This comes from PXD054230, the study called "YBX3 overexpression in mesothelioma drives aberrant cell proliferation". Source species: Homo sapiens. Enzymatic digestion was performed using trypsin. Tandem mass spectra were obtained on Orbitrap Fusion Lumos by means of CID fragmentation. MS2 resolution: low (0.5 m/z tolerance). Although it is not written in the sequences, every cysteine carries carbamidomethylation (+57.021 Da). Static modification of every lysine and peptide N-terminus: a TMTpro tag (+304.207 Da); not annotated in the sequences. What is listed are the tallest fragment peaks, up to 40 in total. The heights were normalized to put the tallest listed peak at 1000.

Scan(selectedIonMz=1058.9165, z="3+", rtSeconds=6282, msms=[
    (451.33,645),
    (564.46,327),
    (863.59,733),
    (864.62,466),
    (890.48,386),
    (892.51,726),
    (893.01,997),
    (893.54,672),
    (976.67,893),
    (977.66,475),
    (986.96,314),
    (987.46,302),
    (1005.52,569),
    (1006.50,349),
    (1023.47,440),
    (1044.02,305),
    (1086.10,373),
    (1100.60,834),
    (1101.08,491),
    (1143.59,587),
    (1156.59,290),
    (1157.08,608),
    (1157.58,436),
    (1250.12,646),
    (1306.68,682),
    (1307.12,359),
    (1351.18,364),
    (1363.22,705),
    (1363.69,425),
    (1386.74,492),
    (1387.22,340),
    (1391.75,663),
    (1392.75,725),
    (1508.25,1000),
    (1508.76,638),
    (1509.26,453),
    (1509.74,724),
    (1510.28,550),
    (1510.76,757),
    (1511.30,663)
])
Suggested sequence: unidentified
Precursor neutral mass: 3173.728 Da